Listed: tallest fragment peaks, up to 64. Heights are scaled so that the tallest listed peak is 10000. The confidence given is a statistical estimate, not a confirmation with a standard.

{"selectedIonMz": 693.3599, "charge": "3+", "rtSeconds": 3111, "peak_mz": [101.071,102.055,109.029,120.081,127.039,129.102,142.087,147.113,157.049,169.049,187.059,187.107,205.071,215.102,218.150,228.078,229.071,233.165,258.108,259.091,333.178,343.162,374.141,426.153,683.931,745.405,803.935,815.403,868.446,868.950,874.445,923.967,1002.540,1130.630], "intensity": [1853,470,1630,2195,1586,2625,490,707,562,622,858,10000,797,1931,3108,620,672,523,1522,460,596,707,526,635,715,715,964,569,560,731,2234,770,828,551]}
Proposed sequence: DVQEFLTDKKEGLELDAK
Probability correct: 0.99
Theoretical neutral mass: 2077.0579 Da
Error: -0.0 ppm
Neutral mass: 2077.058 Da
Peak labels: 147.11 y1 +K; 218.15 y2 +A; 333.18 y3 +D; 745.41 y7; 874.45 y8 +E; 1002.54 y9 +K; 1130.63 y10 +K; 803.94 y14²⁺; 868.45 y15²⁺ +E; 215.10 b2 +DV; 343.16 b3 +Q; 129.10 y1-H2O; 923.97 y16-NH3²⁺; 815.40 b7-H2O; 187.11 a2; 258.11 internal QE; 101.07 Q immonium; 102.06 E immonium; 120.08 F immonium; 868.95 y15²⁺+i

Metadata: Proteins were subjected to digestion with trypsin. The instrument was Q Exactive.